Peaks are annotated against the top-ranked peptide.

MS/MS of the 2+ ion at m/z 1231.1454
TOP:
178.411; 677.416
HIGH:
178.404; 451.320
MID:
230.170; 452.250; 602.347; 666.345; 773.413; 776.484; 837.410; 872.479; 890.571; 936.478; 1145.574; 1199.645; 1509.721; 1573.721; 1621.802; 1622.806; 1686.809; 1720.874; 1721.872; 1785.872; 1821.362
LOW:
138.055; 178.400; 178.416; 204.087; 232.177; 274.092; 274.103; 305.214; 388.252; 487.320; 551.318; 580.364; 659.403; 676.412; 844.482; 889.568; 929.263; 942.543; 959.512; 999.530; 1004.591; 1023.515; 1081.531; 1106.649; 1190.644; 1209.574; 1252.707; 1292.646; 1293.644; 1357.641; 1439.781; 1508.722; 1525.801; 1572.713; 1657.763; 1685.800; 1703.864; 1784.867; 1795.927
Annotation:
- 451.320: y1+ +K(tmtpro)
- 580.364: y2+ +E
- 677.416: y3+ +P
- 776.484: y4+ +V
- 889.568: y5+ +L
- 1004.591: y6+ +D
- 1252.707: y8+ +FT
- 1525.801: y11+ +SGE
- 1795.927: y14+ +GNV
- 452.250: b1+ +(tmtpro)-M(ox)
- 551.318: b2+ +V
- 666.345: b3+ +D
- 837.410: b5+ +GN
- 936.478: b6+ +V
- 1023.515: b7+ +S
- 1209.574: b9+ +GE
- 1572.713: b12+ +FTD
- 1685.800: b13+ +L
- 1784.867: b14+ +V
- 659.403: y3-H2O+
- 487.320: b2-CH4SO+
- 602.347: b3-CH4SO+
- 773.413: b5-CH4SO+
- 872.479: b6-CH4SO+
- 959.512: b7-CH4SO+
- 1145.574: b9-CH4SO+
- 1292.646: b10-CH4SO+
- 1508.722: b12-CH4SO+
- 1621.802: b13-CH4SO+
- 1720.874: b14-CH4SO+
- 274.103: int. SGE
- 305.214: tag ion
- 1293.644: b10-CH4SO+ 13C
- 1622.806: b13-CH4SO+ 13C
- 1686.809: b13+ 13C
- 1721.872: b14-CH4SO+ 13C
- 1785.872: b14+ 13C
Sequences that fit:
1. (tmtpro)-M(ox)VDGNVSGEFTDLVPEK(tmtpro), 99%
Modifications: a TMTpro tag on the N-terminus, oxidation on M1 and a TMTpro tag on K17
Calculated mass: 2460.2703 Da
Explained intensity: 54%
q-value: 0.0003
Organism: Homo sapiens
Observed mass: 2460.276 Da
Cleavage: one end was not made by the enzyme

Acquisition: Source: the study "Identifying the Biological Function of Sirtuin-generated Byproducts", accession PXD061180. The sample was prepared from Homo sapiens. The sample: strain: HCT116; material: cell lysate; extract: soluble fraction after 48-58 °C heat gradient; multiplexed treatments: water control, O-acetyl-ADP-ribose, ADP-ribose, nicotinamide, NAD, AMP (1 mM each). The digesting enzyme was trypsin. The spectra come from Orbitrap Fusion Lumos, and fragmentation was by HCD.